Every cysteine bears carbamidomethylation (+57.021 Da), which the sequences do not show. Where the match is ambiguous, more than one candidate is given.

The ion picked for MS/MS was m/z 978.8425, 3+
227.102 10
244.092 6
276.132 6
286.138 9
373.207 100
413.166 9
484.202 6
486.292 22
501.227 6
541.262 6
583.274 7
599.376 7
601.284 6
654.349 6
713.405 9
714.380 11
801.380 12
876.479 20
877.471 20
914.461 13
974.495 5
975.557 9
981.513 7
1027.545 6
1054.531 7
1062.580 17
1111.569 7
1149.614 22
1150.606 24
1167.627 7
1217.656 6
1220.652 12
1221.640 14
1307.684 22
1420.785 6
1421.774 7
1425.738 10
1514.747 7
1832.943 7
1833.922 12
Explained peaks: 373.21 = y3; 1307.68 = y12; 486.29 = y4; 1149.61 = y10; 876.48 = y7; 1062.58 = y9; 1220.65 = y11; 714.38 = b7; 227.10 = internal PE; 975.56 = y8; 286.14 = b3; 413.17 = internal PDAE; 1514.75 = b14; 1167.63 = y21++; 1832.94 = y17; 1111.57 = b21++; 1054.53 = y19++; 583.27 = b6-H2O; 599.38 = y5; 601.28 = b6; 1420.79 = y13; 484.20 = b5-H2O; 654.35 = y12++; 974.50 = b9
Call: AVDQ[Deamidated]SVLLM[Oxidation]KPDAELSASSVYNLLPEK
Reliability: 85%
Chemical formula: C129H212N30O45S | Theoretical neutral mass: 2933.4944 Da | Matched intensity: 67% | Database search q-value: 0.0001 | Taxon: Homo sapiens | Observed mass: 2933.506 Da | Stretches of unproven order: A1-D3, Q4-V6, P11-E14, P25-K27

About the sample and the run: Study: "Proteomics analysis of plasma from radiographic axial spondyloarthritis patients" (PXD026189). Sampled organism(s): Homo sapiens. Conditions of this sample: material: depleted plasma; time: baseline; treatment: none (pre-treatment); clinical group: axial spondyloarthritis, non-responder. Digestion of the proteins employed trypsin. What were the spectra measured on? Q Exactive HF.